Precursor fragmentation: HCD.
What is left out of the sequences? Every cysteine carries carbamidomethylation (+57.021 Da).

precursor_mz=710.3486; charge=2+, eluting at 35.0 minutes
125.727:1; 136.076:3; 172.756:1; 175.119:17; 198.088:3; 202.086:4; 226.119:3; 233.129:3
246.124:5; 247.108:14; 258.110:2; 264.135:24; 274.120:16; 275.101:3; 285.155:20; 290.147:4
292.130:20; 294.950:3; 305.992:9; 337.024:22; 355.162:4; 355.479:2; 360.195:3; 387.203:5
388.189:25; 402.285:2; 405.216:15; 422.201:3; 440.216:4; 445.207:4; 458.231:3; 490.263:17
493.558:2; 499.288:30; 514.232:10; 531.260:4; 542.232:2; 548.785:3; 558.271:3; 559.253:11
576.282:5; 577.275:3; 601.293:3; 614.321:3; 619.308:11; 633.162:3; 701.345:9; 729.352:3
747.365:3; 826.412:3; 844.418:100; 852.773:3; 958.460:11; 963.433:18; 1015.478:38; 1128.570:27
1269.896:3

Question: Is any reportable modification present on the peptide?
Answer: No, nothing to report.

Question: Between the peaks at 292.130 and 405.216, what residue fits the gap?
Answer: The gap comes to 113.086. The residue that fits is leucine or isoleucine (L/I), residue mass 113.084.

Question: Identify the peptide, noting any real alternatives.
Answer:
1) QYLGNPQESLDR | 0.99

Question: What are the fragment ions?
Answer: 844.418 = y7 | 1015.478 = y9 | 1128.570 = y10 | 388.189 = b3-NH3 | 264.135 = a2 | 285.155 = int(LGN) | 292.130 = b2 | 490.263 = y4 | 175.119 = y1 | 274.120 = b2-H2O | 405.216 = b3 | 559.253 = b5-NH3 | 619.308 = y5 | 958.460 = y8 | 701.345 = precursor-H2O^2+ | 576.282 = b5 | 387.203 = b3-H2O | 290.147 = y2 | 355.162 = int(PQE) | 445.207 = b4-NH3 | 558.271 = b5-H2O | 826.412 = y7-H2O | 226.119 = int(PQ) | 601.293 = y5-H2O | 729.352 = y6-H2O | 747.365 = y6 | 136.076 = imm Y | 275.101 = b2-NH3 | 258.110 = int(QE)

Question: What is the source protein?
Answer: Trafficking protein particle complex subunit 12 (TRAPPC12, Q8WVT3), residues 489 to 500.

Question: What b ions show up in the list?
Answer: b2, b3 and b5.

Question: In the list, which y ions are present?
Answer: y1, y2, y4, y5, y6, y7, y8, y9 and y10.

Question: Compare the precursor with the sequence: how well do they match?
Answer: Calculated m/z 710.3468 implies an error of +2.6 ppm.